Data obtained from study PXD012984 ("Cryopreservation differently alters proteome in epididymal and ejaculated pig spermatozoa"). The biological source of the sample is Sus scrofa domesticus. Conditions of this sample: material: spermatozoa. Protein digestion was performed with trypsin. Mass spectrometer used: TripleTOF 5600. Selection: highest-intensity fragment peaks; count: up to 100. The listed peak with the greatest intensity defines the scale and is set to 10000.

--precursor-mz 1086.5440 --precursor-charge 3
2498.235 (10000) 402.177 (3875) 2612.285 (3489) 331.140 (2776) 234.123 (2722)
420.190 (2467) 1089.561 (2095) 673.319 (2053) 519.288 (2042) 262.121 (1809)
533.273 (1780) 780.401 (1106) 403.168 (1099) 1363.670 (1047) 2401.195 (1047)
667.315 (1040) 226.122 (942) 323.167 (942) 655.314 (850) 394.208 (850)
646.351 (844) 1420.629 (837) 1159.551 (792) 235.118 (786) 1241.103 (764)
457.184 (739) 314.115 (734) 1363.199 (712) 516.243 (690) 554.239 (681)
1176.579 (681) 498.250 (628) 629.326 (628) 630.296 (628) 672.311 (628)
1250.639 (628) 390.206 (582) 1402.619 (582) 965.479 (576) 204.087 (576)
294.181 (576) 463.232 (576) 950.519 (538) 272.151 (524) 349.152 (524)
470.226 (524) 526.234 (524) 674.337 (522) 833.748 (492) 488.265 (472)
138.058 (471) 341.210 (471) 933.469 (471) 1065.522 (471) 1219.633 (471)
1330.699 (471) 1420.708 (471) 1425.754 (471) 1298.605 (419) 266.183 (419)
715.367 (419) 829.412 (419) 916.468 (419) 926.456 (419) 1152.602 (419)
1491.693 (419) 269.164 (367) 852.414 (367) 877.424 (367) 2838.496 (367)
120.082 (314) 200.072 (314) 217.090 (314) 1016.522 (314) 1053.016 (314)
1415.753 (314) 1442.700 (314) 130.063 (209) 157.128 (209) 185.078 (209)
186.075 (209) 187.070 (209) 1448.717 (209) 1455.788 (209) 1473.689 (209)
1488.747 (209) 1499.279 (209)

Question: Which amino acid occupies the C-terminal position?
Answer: Lysine, K.

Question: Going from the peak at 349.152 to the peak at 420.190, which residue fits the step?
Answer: A residue mass of 71.037, that of alanine (A), matches the observed gap of 71.038.

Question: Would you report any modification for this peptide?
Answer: Yes. On the peptide: carbamidomethylation on C12.

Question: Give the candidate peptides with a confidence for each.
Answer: NFSAIINPPQAC[+57.0215]ILAVGASEDRLFPADNEK
Reliability: very strong, 99%

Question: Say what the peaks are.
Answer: 2498.235 y23 | 402.177 b4-H2O | 2612.285 y24 | 331.140 b3-H2O | 234.123 a2 | 420.190 b4 | 1089.561 y9 | 673.319 y6 | 262.121 b2 | 533.273 b5 | 403.168 b4-NH3 | 2401.195 y22 | 667.315 y11^2 | 655.314 y6-H2O | 394.208 PPQA internal | 646.351 b6 | 1241.103 y23-NH3^2 | 1363.199 y25^2 | 516.243 b5-NH3 | 554.239 PPQAC[+57.0215] internal | 629.326 b6-NH3 | 390.206 y3 | 349.152 b3 | 933.469 y8 | 1065.522 b10-NH3 | 1219.633 b23^2 | 916.468 y17^2 | 1491.693 y13 | 2838.496 y26 | 120.082 immonium F | 1053.016 y19^2 | 1473.689 y13-H2O

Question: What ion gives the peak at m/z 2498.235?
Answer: The m/z 2498.235 peak is y23, meaning the last 23 residues (PPQACILAVGASEDRLFPADNEK), charge 1+.

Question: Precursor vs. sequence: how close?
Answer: Error in ppm: -2.6 (calculated m/z 1086.5468).

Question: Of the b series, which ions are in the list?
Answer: b2, b3, b4, b5, b6 and b23.

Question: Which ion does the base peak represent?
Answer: m/z 2498.235 is y23: the last 23 residues (PPQACILAVGASEDRLFPADNEK), charge 1+.